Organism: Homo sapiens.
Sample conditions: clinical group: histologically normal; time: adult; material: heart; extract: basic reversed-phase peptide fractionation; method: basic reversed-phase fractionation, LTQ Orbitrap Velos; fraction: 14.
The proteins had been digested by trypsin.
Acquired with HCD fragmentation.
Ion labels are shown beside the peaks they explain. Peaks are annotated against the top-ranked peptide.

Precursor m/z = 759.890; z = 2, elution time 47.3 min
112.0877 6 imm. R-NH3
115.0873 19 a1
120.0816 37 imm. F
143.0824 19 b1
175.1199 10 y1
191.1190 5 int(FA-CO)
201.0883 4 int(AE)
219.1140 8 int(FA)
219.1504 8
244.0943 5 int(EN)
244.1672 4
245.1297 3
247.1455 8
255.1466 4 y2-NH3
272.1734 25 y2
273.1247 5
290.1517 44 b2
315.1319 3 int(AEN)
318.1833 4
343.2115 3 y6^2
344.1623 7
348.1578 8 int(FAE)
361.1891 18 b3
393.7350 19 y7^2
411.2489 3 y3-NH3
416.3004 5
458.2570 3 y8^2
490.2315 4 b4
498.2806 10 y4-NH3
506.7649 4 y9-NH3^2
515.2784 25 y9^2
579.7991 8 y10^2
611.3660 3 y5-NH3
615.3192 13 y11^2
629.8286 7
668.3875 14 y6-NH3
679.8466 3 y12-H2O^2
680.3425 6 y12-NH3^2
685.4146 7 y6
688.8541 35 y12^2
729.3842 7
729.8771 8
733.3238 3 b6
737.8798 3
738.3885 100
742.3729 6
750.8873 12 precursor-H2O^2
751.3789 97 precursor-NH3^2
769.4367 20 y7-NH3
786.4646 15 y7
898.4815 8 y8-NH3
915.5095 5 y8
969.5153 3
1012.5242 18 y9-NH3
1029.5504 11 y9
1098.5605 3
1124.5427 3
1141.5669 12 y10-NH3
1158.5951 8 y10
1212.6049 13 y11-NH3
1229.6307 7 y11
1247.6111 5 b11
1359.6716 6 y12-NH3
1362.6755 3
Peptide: (+43.01)-VFAENETGLSRPR
Confidence: 0.99
Other contenders: n/a
Theoretical neutral mass: 1517.7587 Da; Share of listed intensity explained: 77%; Backbone bonds with an ion: 9 of 12; Protein's organism: Homo sapiens; Order not fixed by the main ion series: G8-R11